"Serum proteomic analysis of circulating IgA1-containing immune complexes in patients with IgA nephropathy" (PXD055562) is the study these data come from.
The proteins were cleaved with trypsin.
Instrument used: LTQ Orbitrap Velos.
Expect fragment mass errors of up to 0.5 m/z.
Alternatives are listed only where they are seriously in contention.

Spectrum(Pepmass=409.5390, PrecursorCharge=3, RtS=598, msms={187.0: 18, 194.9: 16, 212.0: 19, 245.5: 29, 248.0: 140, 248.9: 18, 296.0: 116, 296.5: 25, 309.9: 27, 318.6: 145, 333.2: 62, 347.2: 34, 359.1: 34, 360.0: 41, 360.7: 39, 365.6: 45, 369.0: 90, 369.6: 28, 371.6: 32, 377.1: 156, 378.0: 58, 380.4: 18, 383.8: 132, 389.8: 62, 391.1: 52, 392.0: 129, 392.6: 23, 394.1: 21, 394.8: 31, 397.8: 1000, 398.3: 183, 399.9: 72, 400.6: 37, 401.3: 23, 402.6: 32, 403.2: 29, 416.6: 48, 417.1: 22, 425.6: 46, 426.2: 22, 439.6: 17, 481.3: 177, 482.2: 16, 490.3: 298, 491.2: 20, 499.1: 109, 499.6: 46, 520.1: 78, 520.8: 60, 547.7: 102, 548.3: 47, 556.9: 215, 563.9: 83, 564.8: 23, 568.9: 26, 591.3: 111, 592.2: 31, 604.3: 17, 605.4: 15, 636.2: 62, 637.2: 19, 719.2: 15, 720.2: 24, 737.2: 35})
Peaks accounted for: y2 (248.0); y5^2+ (296.0); b6^2+ (318.6); y3-H2O (359.1); b7^2+ (369.0); y3 (377.1); b8^2+ (425.6); b9-H2O^2+ (481.3); y4 or b9^2+ (490.3); y10-H2O^2+ (547.7); y10^2+ (556.9); y5 (591.3); y5 13C (592.2); b6 (636.2); b6 13C (637.2); b7 (737.2)
Assignment: NPHTGETIETK, probability 99%
Modifications: none
Molecular formula: C51H83N15O20
Theoretical neutral mass: 1225.5939 Da
Share of listed intensity explained: 37%
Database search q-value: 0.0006
Order not fixed by the main ion series: P2-E6, T10-K11